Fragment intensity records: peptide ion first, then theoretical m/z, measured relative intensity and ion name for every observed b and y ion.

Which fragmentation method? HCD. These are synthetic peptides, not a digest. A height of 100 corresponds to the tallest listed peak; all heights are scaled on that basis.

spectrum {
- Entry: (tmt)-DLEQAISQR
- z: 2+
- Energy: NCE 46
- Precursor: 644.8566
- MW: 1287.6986
         M/Z    Rel. Int.          ion
--------------------------------------
      175.12           68           y1
      303.18           10           y2
      345.20           91           b1
      390.21           13           y3
      458.28           46           b2
      503.29            7           y4
      574.33            7           y5
      587.32          100           b3
      702.39           13           y6
      715.38           86           b4
      786.42           33           b5
      831.43            6           y7
      899.50            2           b6
      944.52           20           y8
}

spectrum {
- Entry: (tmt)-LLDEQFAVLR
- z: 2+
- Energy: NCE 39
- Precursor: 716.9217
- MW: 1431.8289
         M/Z    Rel. Int.          ion
--------------------------------------
      175.12          100           y1
      288.20           14           y2
      343.25           77           b1
      387.27            5           y3
      456.34           31           b2
      458.31            8           y4
      571.37           73           b3
      605.38            7           y5
      700.41           25           b4
      733.44           22           y6
      828.47           54           b5
      862.48           54           y7
      975.53           18           b6
      977.51           17           y8
     1046.57           28           b7
     1090.59           24           y9
     1145.64           11           b8
     1258.72            9           b9
}

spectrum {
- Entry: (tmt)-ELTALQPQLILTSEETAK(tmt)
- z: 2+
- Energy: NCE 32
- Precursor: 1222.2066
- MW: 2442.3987
         M/Z    Rel. Int.          ion
--------------------------------------
      359.21           16           b1
      376.28           17           y1
      447.31            7           y2
      472.30           16           b2
      548.36           13           y3
      573.34           20           b3
      644.38           35           b4
      677.40            9           y4
      757.47           51           b5
      779.95            5        y12^2
      806.45            4           y5
      885.52          100           b6
      893.48           11           y6
      994.53           13           y7
     1107.61           21           y8
     1110.64            5           b8
     1223.72            9           b9
     1336.80            6          b10
     1449.89            3          b11
     1558.89           33          y12
     1686.95            6          y13
}

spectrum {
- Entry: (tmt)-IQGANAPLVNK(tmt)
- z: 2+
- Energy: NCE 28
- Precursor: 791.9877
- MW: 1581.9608
         M/Z    Rel. Int.          ion
--------------------------------------
      343.25           76           b1
      376.28           35           y1
      400.27            2         y5^2
      471.31           47           b2
      490.32           56           y2
      528.33           15           b3
      589.39           21           y3
      599.37           26           b4
      620.86            4        y10^2
      702.47            3           y4
      713.41           42           b5
      784.45           90           b6
      799.52          100           y5
      870.56           22           y6
      881.50            3           b7
      984.60           19           y7
      994.59           13           b8
     1055.64            7           y8
     1093.66           21           b9
     1112.66           30           y9
     1207.70           10          b10
     1240.72           37          y10
}

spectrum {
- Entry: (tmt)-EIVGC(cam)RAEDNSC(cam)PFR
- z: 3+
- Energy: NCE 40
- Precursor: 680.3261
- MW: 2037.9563
         M/Z    Rel. Int.          ion
--------------------------------------
      175.12           95           y1
      210.12            1         y3^2
      322.19            6           y2
      359.21           78           b1
      419.24           44           y3
      472.30           80           b2
      472.76           16         b6^2
      508.28            4         b7^2
      571.37           56           b3
      572.80           17         b8^2
      579.27           16           y4
      626.28            5        y10^2
      628.39           40           b4
      630.32           92         b9^2
      666.30           24           y5
      687.34           41        b10^2
      706.30            2        y11^2
      730.85           29        b11^2
      734.81            8        y12^2
      780.35          100           y6
      784.34            9        y13^2
      810.87           24        b12^2
      840.88           22        y14^2
      859.40            2        b13^2
      895.37           35           y7
      932.93           13        b14^2
     1024.42           27           y8
     1095.45           41           y9
     1259.63            3           b9
     1460.70            2          b11
}